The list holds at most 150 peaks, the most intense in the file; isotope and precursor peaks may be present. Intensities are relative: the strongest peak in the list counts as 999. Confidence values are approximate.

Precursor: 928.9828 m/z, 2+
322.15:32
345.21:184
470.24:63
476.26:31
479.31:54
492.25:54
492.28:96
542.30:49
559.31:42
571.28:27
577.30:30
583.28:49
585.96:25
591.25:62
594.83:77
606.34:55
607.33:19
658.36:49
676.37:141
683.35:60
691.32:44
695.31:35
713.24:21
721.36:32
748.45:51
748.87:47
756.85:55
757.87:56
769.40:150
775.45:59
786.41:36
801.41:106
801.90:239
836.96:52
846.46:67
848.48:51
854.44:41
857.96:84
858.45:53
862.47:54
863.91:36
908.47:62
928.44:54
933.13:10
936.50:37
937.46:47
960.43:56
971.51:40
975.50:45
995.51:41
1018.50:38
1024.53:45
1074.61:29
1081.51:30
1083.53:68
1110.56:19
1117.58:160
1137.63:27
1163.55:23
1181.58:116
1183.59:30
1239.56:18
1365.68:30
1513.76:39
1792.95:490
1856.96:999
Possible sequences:
1. AALPSHVVTM[Oxidation]LDNFPTK (90%)
Modifications: oxidation on M10
Elemental formula: C83H133N21O25S
Monoisotopic mass: 1855.9502 Da
Neutral mass: 1855.951 Da
Residues whose order the peaks leave open: A1-L3, P4-V7, T9-L11, D12-N13, P15-K17
Ions assigned: precursor at 1856.96, y3 at 345.21, y10-CH4SO at 1117.58, b7 at 676.37, y10 at 1181.58, y14²⁺ at 801.41, y4 at 492.28, b13²⁺ at 683.35, b8 at 775.45, b7-H2O at 658.36, b6-H2O at 559.31, y6 at 721.36, b13 at 1365.68, y10-H2O at 1163.55

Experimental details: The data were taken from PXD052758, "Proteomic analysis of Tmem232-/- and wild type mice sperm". Species of origin: Mus musculus. Conditions of this sample: material: sperm from caudal epididymis; time: 8 weeks old; multiplexed genotypes: Tmem232 knockout and wild type. The sample was digested using trypsin. The mass spectrometer was timsTOF Pro. Fragments with a clear isotope pattern were recalculated as singly charged ions.